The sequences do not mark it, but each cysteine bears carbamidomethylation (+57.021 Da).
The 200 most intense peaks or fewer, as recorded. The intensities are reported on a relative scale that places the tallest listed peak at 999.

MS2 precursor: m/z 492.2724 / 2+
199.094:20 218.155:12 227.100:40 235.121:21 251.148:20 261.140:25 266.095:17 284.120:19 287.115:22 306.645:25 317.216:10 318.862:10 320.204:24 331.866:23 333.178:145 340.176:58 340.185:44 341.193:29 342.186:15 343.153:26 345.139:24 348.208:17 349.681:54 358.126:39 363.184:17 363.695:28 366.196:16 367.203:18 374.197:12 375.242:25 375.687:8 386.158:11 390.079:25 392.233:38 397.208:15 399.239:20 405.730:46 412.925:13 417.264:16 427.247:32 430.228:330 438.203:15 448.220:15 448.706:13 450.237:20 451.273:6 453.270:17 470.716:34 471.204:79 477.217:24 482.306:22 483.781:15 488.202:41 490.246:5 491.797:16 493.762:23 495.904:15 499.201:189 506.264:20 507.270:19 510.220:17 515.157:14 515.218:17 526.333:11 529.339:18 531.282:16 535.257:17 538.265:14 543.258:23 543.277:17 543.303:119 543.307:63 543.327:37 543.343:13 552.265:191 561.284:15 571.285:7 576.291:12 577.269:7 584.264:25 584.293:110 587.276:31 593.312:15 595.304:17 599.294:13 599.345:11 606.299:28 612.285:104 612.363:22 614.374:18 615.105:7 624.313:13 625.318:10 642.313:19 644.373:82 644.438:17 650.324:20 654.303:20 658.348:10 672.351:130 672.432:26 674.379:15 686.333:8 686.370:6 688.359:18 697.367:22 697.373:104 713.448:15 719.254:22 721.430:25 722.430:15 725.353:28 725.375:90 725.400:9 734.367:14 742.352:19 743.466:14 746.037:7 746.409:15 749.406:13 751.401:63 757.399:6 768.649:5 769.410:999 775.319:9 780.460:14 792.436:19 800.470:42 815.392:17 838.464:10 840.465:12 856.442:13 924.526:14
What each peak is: y3 = 333.18 | y4 = 430.23 | y5 = 543.31 | y6 = 672.35 | y7 = 769.41 | y7-18 = 751.40 | internal-LPE = 340.19 | internal-LPDA = 397.21 | internal-LPEL = 453.27 | internal-PELPD = 552.27
Possible peptides:
* TLPELPDAK [near certain, 98%]
PTMs: none | Monoisotopic mass: 982.5335 Da | Mass error: -3.3 ppm | Protein: Aspartyl/glutamyl-tRNA(Asn/Gln) amidotransferase subunit B (gatB, Q9A5L1) | Residues: 316-324 | Taxon: Caulobacter vibrioides | Precursor neutral mass: 982.530 Da | Cleavage: one end was not made by the enzyme | Order not fixed by the main ion series: T1-L2, D7-K9

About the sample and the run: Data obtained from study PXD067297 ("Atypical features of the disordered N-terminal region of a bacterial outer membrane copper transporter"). The biological material was derived from Caulobacter vibrioides NA1000. Protease: trypsin. The measurements were made on timsTOF Pro.